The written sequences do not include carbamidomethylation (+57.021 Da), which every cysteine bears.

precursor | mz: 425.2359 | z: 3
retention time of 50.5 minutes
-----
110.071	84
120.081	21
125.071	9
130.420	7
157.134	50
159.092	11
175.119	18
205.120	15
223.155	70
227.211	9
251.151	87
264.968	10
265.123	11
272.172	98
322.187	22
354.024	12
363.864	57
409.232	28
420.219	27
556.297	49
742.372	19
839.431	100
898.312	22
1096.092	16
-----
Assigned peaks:
* 839.431 = y6
* 272.172 = y2
* 251.151 = LH internal
* 110.071 = immonium H
* 223.155 = LH-CO internal
* 363.864 = y8^3+
* 157.134 = a2
* 556.297 = y4
* 409.232 = y3
* 420.219 = y6^2+
* 322.187 = b3
* 120.081 = immonium F
* 742.372 = y5
* 175.119 = y1
* 205.120 = y3^2+
* 159.092 = immonium W
Proposed sequence: ALHLPWFHPR, very strong, 99%
Monoisotopic mass: 1272.6880 Da | Precursor mass error: -1.7 ppm | Backbone bonds with an ion: 8 of 9 | From protein: CUB domain-containing protein 1 (CDCP1, Q9H5V8) | Organism: Homo sapiens | Measured neutral mass: 1272.686 Da | Order not shown by the fragments: A1-L2

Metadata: Sample species: Homo sapiens. Which fragmentation method? HCD.